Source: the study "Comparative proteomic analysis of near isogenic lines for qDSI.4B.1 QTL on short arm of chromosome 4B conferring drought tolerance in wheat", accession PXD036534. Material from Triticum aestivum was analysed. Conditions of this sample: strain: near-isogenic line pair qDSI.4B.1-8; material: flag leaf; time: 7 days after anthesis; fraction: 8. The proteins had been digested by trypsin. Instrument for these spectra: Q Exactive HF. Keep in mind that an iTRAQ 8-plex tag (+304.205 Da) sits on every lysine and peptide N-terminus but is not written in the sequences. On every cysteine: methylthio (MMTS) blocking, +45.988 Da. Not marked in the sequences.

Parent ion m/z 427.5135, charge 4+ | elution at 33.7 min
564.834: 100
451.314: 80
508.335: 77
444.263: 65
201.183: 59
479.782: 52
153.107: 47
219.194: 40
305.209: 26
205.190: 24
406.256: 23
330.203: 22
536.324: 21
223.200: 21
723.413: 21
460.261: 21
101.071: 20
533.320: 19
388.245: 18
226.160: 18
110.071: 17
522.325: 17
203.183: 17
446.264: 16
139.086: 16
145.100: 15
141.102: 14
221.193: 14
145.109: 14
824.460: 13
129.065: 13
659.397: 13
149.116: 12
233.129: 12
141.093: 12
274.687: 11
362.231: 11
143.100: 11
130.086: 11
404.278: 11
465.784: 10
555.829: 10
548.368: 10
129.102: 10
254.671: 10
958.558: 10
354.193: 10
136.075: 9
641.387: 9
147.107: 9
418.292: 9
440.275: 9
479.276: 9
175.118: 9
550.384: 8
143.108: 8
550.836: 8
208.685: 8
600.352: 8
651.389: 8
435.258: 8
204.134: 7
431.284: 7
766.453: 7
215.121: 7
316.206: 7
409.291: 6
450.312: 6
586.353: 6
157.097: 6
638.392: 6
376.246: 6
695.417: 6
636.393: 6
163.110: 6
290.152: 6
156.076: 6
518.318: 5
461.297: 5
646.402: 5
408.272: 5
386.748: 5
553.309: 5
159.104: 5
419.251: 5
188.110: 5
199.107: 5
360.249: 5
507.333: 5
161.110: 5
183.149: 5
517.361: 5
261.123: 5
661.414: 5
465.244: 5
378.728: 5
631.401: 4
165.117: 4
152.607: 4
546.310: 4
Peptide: TPIRDALGAGK
Reliability: very strong, 99%
PTMs: only the fixed ones | Calculated mass: 1706.0300 Da | Precursor mass error: -3.0 ppm | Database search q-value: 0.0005 | Residues whose order the peaks leave open: P2-R4
Peak annotations: 226.16 is y1^2+, 254.67 is y2^2+, 305.21 is intact tag, 386.75 is b4^2+, 406.26 is b1, 435.26 is b5-H2O^2+, 444.26 is b5^2+, 451.31 is y1, 479.78 is b6^2+, 508.34 is y2, 536.32 is b7^2+, 555.83 is b8-H2O^2+, 564.83 is b8^2+, 600.35 is b9^2+, 636.39 is y4, 651.39 is y10^2+, 958.56 is b6